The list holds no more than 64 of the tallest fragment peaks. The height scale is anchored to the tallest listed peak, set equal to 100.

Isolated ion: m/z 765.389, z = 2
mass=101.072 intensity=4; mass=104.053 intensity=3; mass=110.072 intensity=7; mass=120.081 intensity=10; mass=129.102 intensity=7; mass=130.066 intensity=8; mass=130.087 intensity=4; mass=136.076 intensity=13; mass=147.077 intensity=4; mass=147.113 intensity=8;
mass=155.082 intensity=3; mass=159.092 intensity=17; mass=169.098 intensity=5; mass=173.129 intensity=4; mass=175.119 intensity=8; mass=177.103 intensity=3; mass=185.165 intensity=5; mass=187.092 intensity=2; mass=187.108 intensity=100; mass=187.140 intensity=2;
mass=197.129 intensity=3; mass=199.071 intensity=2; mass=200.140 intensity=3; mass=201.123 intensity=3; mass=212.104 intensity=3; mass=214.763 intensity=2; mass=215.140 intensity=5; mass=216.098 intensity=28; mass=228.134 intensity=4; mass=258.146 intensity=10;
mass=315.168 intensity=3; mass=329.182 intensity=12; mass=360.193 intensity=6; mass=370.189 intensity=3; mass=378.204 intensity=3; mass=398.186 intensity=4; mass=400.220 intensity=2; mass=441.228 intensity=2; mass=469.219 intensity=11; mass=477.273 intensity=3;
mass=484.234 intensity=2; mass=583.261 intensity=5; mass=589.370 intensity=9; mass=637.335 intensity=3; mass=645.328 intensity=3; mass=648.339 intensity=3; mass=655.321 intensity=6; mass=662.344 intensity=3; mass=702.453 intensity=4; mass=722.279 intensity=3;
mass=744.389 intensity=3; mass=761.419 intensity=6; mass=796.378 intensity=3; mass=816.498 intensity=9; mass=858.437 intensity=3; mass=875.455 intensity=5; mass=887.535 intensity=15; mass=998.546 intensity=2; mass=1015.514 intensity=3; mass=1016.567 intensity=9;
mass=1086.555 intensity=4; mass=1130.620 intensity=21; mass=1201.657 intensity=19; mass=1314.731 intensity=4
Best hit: ITYVANVNPGGWAPA (0.99)
PTMs: none
Monoisotopic mass: 1528.7674 Da
Matched intensity: 46%
Cleavages seen: 9 of 14
Termini: one end was not made by the enzyme
Labelled peaks: 187.108 = y2+, 258.146 = y3+, 655.321 = y7+, 215.140 = b2+, 378.204 = b3+, 477.273 = b4+, 662.344 = b6+, 761.419 = b7+, 875.455 = b8+, 1086.555 = b11+, 169.098 = y2-H2O+, 197.129 = b2-H2O+, 360.193 = b3-H2O+, 645.328 = b6-NH3+, 744.389 = b7-NH3+, 858.437 = b8-NH3+, 155.082 = int(PG), 212.104 = int(NP), 398.186 = int(PGGW), 469.219 = int(PGGWA), 136.076 = imm(Y), 159.092 = imm(W)

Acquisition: The enzyme used for digestion was trypsin. Mass spectrometer Q Exactive, fragmentation HCD.